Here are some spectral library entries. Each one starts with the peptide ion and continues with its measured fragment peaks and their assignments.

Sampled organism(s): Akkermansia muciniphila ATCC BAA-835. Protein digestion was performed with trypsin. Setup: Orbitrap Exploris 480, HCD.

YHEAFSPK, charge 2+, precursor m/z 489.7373
- 110.071 (162) Imm-H
- 129.102 (461) y1-H2O
- 136.076 (162) Imm-Y
- 147.113 (213) y1
- 166.061 (135)
- 175.119 (281)
- 186.124 (160)
- 244.165 (461) y2
- 245.624 (183)
- 254.629 (342)
- 273.134 (238) a2
- 284.102 (184)
- 288.203 (483)
- 289.206 (717)
- 296.682 (558)
- 297.677 (223)
- 301.130 (619) b2
- 301.187 (387)
- 305.687 (393)
- 311.177 (136)
- 331.197 (133) y3
- 353.223 (134)
- 353.725 (189)
- 408.206 (968) y7++
- 411.195 (284)
- 430.171 (166) b3
- 472.265 (214)
- 486.302 (387)
- 508.252 (215)
- 549.301 (248) y5
- 615.345 (587)
- 621.338 (387)
- 638.363 (139)
- 639.372 (162)
- 660.329 (130) y6-H2O
- 678.345 (722) y6
- 714.413 (885)
- 715.417 (999)
- 827.498 (449)
- 828.501 (783)
Est. probability: 0.99

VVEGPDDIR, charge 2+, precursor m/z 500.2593
- 102.055 (34) Imm-E
- 110.071 (15)
- 120.081 (51)
- 129.102 (87)
- 130.087 (17)
- 147.113 (22)
- 171.149 (802) a2
- 175.119 (97) y1
- 199.144 (329) b2
- 201.124 (50) VE-CO internal
- 207.113 (17)
- 226.118 (25)
- 229.118 (63) VE internal
- 266.114 (17)
- 288.203 (409) y2
- 299.154 (15) y5-H2O++
- 308.158 (99) y5++
- 328.112 (21) PDD internal
- 328.187 (23) b3
- 336.669 (34) y6++
- 339.153 (16)
- 381.140 (18)
- 403.229 (104) y3
- 472.287 (19)
- 496.167 (45)
- 518.262 (33) y4
- 574.283 (22)
- 599.824 (16)
- 615.299 (128)
- 616.317 (25)
- 642.310 (30)
- 672.331 (615) y6
- 677.297 (28)
- 715.398 (18)
- 744.436 (54)
- 764.333 (17)
- 783.364 (224) y7-H2O
- 801.374 (999) y7
- 851.363 (20)
- 900.444 (131) y8
Est. probability: 0.99

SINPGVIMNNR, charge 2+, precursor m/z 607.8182
- 104.053 (70) Imm-M
- 110.071 (292)
- 129.102 (53)
- 155.082 (54) PG internal
- 173.128 (489) a2
- 175.119 (97) y1
- 195.088 (167)
- 201.123 (261) b2
- 212.103 (63) NP internal
- 233.096 (71)
- 254.150 (76) PGV internal
- 290.162 (58)
- 308.171 (54)
- 315.166 (133) b3
- 318.112 (55)
- 403.204 (78) y3
- 450.740 (480) y8++
- 490.734 (155)
- 507.760 (64) y9++
- 534.246 (249) y4
- 557.815 (64)
- 598.830 (97)
- 599.313 (82)
- 632.365 (73)
- 647.330 (463) y5
- 669.445 (55)
- 696.391 (153)
- 707.386 (57)
- 740.478 (63)
- 746.396 (160) y6
- 781.444 (293)
- 803.419 (261) y7
- 845.967 (136)
- 900.473 (999) y8
- 907.502 (163)
- 1014.514 (235) y9
- 1020.583 (146)
- 1025.486 (59)
- 1077.606 (318)
- 1138.562 (51)
Est. probability: 0.99

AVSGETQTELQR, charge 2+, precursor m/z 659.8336
- 110.071 (187)
- 129.102 (193)
- 130.086 (85)
- 136.062 (343)
- 143.118 (678) a2
- 145.061 (71) SG internal
- 171.113 (318) b2
- 175.122 (133)
- 185.092 (91)
- 258.145 (79) b3
- 274.104 (125) SGE internal
- 303.177 (93) y2
- 348.070 (207)
- 416.266 (129) y3
- 456.726 (116)
- 545.305 (169) y4
- 565.776 (105) y10-H2O++
- 641.357 (95)
- 642.331 (208)
- 646.352 (391) y5
- 646.835 (346)
- 647.079 (135)
- 650.829 (86) prec-H2O++
- 651.327 (125) prec-H2O++ iso1
- 719.857 (154)
- 757.381 (74) y6-NH3
- 770.378 (201)
- 774.410 (311) y6
- 851.911 (190)
- 856.437 (106)
- 862.114 (76)
- 875.459 (588) y7
- 887.429 (313)
- 912.441 (235)
- 971.490 (78)
- 1004.500 (136) y8
- 1061.524 (333) y9
- 1124.448 (102)
- 1130.540 (122) y10-H2O
- 1148.554 (999) y10
Est. probability: 0.99